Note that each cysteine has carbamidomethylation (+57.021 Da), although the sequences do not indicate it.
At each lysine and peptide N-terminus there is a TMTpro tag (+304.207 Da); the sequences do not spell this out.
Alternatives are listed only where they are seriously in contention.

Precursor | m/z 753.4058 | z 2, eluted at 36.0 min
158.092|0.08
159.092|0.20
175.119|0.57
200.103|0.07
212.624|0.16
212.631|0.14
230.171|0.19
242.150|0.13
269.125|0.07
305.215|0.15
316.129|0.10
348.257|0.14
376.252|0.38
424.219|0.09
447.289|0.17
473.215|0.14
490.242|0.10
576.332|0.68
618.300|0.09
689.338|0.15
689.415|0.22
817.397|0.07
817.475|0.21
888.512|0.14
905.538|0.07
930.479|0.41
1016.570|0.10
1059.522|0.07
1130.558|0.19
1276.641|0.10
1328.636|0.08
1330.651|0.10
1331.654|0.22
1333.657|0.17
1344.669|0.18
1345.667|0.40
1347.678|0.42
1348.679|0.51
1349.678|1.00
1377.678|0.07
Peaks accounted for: {"y1": 175.119, "y3": 490.242, "y4": 618.300, "y5": 689.338, "y6": 817.397, "y7": 930.479, "y8": 1059.522, "y9": 1130.558, "b1": 376.252, "b2": 447.289, "b3": 576.332, "b4": 689.415, "b5": 817.475, "b6": 888.512, "b7": 1016.570, "y1-NH3": 158.092, "y3-NH3": 473.215, "a1": 348.257, "internal-QA": 200.103, "internal-LQ": 242.150, "internal-WE": 316.129, "W immonium": 159.092, "intact tag": 305.215}
Rank 1: AAELQAQWER
P(correct): 99%
Competing matches: none in contention
PTMs: only the fixed ones
Monoisotopic mass: 1504.7959 Da
Error: +0.8 ppm
Explained intensity: 54%
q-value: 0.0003
Stretches of unproven order: W8-E9

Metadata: The analysed material came from Rattus norvegicus. Recorded for this sample: material: whole brain. Cleavage enzyme: trypsin. Instrument: Orbitrap Fusion; fragmentation: HCD.